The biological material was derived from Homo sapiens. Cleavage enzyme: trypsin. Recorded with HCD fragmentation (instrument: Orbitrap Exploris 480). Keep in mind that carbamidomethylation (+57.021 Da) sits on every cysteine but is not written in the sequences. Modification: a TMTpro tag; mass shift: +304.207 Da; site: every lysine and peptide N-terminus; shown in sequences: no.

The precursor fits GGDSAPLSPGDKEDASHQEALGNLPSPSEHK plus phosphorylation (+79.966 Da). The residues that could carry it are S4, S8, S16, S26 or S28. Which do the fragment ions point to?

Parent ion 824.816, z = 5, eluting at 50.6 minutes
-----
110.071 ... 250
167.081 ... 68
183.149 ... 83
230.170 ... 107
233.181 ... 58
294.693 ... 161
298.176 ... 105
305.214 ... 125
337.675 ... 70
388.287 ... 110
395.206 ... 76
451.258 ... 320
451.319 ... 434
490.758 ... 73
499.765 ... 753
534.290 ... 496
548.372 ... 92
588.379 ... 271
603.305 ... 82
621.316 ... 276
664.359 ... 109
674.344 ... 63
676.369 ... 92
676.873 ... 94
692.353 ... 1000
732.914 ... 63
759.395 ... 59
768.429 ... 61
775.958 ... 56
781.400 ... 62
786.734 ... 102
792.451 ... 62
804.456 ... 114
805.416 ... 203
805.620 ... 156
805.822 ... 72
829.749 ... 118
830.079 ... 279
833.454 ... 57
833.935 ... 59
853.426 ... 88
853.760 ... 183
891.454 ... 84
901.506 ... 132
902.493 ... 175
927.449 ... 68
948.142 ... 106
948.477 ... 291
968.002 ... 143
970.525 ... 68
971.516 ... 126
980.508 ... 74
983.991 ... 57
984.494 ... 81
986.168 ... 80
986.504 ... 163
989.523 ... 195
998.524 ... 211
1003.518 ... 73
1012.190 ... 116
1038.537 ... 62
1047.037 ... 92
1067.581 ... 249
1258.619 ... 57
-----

The modification is on S26: GGDSAPLSPGDKEDASHQEALGNLPS[+79.9663]PSEHK. S26, not S28, is consistent with y5++ at 451.258, y4 at 804.456 and y5 at 901.506. Compatible with b18+++ at 786.734, b19+++ at 829.749 and b23+++ at 948.142: S26. Not compatible: S16. Modification at S26 explains b19+++ at 829.749, b14++ at 968.002 and b8 at 989.523; modification at S8 does not.

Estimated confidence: 0.99
Annotated peaks:
m/z 110.071: immonium H
m/z 294.693: y2++
m/z 298.176: int. PLS
m/z 305.214: cleaved tag
m/z 451.258: y5++
m/z 451.319: y1
m/z 534.290: b3
m/z 588.379: y2
m/z 603.305: b4-H2O
m/z 621.316: b4
m/z 664.359: a5
m/z 674.344: b5-H2O
m/z 676.369: y10-H3PO4++
m/z 676.873: y10-H3PO4++ 13C
m/z 692.353: b5
m/z 732.914: y11-H3PO4++
m/z 768.429: y12-H3PO4++
m/z 786.734: b18+++
m/z 804.456: y4
m/z 829.749: b19+++
m/z 830.079: b19+++ 13C
m/z 853.426: b20+++
m/z 853.760: b20+++ 13C
m/z 901.506: y5
m/z 902.493: b7
m/z 948.142: b23+++
m/z 948.477: b23+++ 13C
m/z 968.002: b14++
m/z 970.525: y6-H3PO4
m/z 971.516: b8-H2O
m/z 989.523: b8
m/z 1003.518: b15++
m/z 1047.037: b16++
m/z 1067.581: y7-H3PO4
m/z 1258.619: b11